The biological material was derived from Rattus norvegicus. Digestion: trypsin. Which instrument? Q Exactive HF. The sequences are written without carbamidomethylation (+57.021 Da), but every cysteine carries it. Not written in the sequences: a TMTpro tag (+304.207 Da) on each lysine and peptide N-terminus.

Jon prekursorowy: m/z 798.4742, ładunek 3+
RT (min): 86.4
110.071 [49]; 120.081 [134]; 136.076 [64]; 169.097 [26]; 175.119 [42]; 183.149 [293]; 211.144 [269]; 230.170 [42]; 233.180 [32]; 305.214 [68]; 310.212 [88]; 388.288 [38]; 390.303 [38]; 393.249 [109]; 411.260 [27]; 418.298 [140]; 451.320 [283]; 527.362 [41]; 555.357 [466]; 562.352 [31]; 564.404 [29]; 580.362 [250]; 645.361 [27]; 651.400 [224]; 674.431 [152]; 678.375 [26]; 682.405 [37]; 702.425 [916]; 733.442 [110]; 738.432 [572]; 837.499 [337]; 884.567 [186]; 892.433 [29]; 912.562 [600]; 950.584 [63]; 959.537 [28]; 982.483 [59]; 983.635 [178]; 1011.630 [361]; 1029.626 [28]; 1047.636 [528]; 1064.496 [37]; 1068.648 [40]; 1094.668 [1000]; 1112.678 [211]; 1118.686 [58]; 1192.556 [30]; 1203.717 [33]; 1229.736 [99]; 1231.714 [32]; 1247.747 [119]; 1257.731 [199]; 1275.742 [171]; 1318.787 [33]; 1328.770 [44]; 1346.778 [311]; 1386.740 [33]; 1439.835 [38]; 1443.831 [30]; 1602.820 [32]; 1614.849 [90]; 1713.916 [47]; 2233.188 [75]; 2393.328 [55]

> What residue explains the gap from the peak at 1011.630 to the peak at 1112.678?
The separation is 101.048, consistent with threonine (T) at residue mass 101.048.

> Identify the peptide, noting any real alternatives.
IHFPLVTYAPIVSAEK
Chance of being right: 99%

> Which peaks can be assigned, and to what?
{"110.071": "imm. H", "120.081": "imm. F", "136.076": "imm. Y", "169.097": "int. AP", "183.149": "int. PL-CO", "211.144": "int. PL", "305.214": "cleaved tag", "310.212": "int. PLV", "390.303": "a1", "411.260": "int. PLVT", "418.298": "b1", "451.320": "y1", "527.362": "a2", "555.357": "b2", "562.352": "y2-H2O", "580.362": "y2", "645.361": "int. PLVTYA", "651.400": "y3", "674.431": "a3", "702.425": "b3", "738.432": "y4", "837.499": "y5", "884.567": "a5", "912.562": "b5", "950.584": "y6", "983.635": "a6", "1011.630": "b6", "1029.626": "y7-H2O", "1047.636": "y7", "1094.668": "b7-H2O", "1112.678": "b7", "1247.747": "a8", "1257.731": "b8-H2O", "1275.742": "b8", "1318.787": "a9", "1328.770": "b9-H2O", "1346.778": "b9", "1443.831": "b10"}

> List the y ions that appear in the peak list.
y1, y2, y3, y4, y5, y6 and y7.

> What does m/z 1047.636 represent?
At m/z 1047.636 the ion is y7, which denotes the last 7 residues (PIVSAEK), charge 1+.

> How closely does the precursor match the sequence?
Error in ppm: -0.3 (calculated m/z 798.4745).